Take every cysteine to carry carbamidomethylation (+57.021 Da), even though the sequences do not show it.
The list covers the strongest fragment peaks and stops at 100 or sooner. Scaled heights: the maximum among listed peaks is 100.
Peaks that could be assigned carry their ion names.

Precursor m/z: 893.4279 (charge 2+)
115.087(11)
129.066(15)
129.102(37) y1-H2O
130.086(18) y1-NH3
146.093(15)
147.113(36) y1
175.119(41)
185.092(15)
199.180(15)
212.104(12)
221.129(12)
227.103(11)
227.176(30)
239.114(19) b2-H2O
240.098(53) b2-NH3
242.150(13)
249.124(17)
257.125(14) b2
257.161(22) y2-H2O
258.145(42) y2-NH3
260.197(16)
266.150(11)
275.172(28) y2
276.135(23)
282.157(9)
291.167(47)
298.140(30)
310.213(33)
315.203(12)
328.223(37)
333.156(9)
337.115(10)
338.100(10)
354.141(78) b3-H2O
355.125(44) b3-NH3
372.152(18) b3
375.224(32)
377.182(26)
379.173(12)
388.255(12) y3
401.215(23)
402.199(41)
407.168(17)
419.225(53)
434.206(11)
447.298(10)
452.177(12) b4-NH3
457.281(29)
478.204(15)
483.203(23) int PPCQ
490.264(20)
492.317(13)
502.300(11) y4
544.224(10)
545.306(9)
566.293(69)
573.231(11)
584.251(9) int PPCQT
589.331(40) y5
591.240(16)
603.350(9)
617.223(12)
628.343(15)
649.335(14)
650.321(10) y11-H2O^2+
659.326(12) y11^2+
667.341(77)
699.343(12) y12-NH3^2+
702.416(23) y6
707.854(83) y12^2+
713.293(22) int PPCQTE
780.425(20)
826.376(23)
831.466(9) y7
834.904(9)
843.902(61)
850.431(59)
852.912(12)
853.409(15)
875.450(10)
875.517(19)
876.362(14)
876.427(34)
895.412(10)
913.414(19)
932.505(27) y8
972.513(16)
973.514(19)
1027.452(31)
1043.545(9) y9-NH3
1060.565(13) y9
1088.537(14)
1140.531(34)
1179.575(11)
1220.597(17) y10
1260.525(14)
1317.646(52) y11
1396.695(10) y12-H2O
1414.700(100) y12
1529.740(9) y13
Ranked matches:
1. QQDPPCQTELSNIQK (confidence 0.99)
Modified residues: only the fixed ones | Molecular formula: C73H120N22O28S | Error: +2.8 ppm | Matched intensity: 39% | Bonds covered: 13 of 14 | Protein match: Testican-3 (SPOCK3, Q9BQ16) | Position in protein: 312-326 | Order taken from the database: none

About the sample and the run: Organism(s): Homo sapiens. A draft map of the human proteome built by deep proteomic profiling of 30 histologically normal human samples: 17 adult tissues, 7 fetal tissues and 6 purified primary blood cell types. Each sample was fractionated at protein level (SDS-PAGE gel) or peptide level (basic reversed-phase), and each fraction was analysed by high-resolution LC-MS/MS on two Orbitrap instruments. Sample details: clinical group: histologically normal; time: adult; material: frontal cortex; extract: basic reversed-phase peptide fractionation; method: basic reversed-phase fractionation, LTQ Orbitrap Elite; fraction: 17. Digestion was done with trypsin. Peptide fragmentation: HCD.